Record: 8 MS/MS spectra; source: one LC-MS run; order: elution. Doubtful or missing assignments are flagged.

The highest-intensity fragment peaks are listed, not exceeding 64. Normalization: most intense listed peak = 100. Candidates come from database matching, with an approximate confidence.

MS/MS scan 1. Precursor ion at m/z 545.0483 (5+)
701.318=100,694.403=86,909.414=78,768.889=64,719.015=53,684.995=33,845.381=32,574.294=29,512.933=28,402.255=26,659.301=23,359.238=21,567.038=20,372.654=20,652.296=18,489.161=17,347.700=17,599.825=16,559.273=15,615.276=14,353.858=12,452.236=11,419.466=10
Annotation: {"347.700": "y6 2+", "353.858": "y9 3+", "359.238": "y3", "512.933": "y13 3+", "684.995": "y17 3+", "694.403": "y6", "768.889": "y13 2+"}
Likeliest peptide: SGM(+15.99)FETTDYHPQDHHEVPTHALR (weak, 60%); else another sequence or form (weak, 40%)

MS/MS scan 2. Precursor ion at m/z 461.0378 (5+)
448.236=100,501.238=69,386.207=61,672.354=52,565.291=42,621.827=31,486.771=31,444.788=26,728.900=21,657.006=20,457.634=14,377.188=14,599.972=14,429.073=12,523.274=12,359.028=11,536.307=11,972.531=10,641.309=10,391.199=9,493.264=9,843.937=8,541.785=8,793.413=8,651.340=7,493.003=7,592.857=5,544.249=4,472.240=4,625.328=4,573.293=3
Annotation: {"377.188": "y9 3+", "386.207": "y6 2+", "448.236": "p-CH4SO 5+", "457.634": "p-NH3 5+", "472.240": "internal QTEI", "501.238": "y8 2+", "544.249": "y4-NH3", "565.291": "y9 2+", "621.827": "y10 2+", "641.309": "y5-NH3", "657.006": "y17 3+", "672.354": "y11 2+", "728.900": "y12 2+", "793.413": "y13 2+", "843.937": "y14 2+"}
Likeliest peptide: M(+15.99)GKPGQTEITLKDDLPDRDR (strong, 90%)
PTMs: oxidation on M1 | Formula: C95H161N29O35S | Backbone bonds with an ion: 9 of 19 | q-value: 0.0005

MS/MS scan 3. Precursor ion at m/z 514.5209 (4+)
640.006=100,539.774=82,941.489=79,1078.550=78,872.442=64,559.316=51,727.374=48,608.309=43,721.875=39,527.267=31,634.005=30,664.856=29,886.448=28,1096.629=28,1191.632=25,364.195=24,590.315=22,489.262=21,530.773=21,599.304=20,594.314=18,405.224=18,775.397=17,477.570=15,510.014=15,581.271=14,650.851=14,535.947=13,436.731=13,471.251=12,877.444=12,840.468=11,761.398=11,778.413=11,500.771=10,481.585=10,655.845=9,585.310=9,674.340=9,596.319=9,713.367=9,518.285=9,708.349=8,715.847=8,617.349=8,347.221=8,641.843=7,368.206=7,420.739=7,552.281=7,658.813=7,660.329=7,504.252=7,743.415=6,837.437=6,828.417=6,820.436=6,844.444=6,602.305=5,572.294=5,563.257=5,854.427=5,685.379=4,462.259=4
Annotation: {"364.195": "y6 2+", "368.206": "internal PNR", "420.739": "y7 2+", "489.262": "y8 2+", "510.014": "p-H2O 4+", "527.267": "b13 3+", "530.773": "b9-H2O 2+", "539.774": "b9 2+", "572.294": "y5-H2O", "590.315": "y5", "594.314": "y10-H2O 2+", "599.304": "b10-H2O 2+", "602.305": "b5", "608.309": "b10 2+", "640.006": "y16 3+", "655.845": "b11-H2O 2+", "664.856": "b11 2+", "727.374": "y6", "840.468": "y7", "1078.550": "b9"}
Likeliest peptide: HPNRPTFLDHIHNITDK (strong, 90%)
PTMs: none | Formula: C91H139N29O26 | Backbone bonds with an ion: 7 of 16 | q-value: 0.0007

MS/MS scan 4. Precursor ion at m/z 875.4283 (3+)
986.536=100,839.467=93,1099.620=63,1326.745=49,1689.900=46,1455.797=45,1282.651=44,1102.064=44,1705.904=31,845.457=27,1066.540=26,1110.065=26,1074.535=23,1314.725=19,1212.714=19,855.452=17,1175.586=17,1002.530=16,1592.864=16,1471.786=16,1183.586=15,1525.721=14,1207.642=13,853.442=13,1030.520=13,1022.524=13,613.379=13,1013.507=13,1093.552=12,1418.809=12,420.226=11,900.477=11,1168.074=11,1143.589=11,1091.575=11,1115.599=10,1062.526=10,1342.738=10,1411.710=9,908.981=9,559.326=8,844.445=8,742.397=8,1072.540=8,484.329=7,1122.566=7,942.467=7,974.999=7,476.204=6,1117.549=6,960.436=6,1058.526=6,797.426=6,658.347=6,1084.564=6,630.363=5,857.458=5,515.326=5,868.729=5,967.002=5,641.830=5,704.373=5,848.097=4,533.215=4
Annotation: none made
Likeliest peptide: no confident match

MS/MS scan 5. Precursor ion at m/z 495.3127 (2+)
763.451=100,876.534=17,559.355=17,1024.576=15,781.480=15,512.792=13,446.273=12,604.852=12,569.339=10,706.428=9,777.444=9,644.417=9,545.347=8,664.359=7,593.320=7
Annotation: {"446.273": "y4", "559.355": "y5", "706.428": "y6", "763.451": "y7", "876.534": "y8"}
Likeliest peptide: LLGFLALSR (very strong, 99%)
PTMs: none | Formula: C47H80N12O11 | Backbone bonds with an ion: 5 of 8 | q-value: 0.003
Further peaks fit a co-eluting peptide: FEALGWHVIWVK, 3+, precursor 495.61. Ions: y4 545.347, y5 644.417, y6 781.480, y8 1024.576

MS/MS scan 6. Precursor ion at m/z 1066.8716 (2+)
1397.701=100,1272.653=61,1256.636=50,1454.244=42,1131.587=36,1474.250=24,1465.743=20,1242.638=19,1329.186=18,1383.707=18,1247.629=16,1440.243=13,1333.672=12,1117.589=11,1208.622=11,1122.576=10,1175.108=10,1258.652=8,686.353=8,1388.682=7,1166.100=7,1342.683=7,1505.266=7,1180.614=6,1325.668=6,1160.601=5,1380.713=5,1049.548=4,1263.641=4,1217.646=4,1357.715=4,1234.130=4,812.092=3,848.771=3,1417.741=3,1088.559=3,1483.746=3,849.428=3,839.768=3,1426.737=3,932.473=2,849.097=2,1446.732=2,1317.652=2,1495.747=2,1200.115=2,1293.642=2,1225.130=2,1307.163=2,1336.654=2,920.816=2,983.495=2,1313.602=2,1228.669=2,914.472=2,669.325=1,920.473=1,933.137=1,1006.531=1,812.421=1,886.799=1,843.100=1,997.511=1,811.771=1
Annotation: none made
Likeliest peptide: not identified

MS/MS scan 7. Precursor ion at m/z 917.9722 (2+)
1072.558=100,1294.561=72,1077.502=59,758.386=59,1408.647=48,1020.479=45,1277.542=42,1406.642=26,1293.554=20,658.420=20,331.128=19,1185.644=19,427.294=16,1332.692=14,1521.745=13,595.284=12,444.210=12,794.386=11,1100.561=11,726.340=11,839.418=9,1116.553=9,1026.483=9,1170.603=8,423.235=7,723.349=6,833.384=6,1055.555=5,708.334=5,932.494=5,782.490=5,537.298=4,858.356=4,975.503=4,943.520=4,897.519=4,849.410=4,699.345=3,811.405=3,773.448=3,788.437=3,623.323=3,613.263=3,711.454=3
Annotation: none made
Likeliest peptide: no reliable match

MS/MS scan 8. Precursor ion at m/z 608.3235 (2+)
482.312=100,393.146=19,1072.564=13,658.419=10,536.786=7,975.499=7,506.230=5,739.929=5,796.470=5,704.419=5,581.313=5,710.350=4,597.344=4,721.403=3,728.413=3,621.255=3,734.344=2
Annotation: none made
Likeliest peptide: no peptide assigned

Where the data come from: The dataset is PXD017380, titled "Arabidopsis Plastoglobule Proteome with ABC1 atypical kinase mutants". Sample species: Arabidopsis thaliana. Conditions of this sample: strain: Col-0; time: 2.5 weeks growth; medium: soil, 16 hour photoperiod. The protease used was trypsin. Measured on Q Exactive.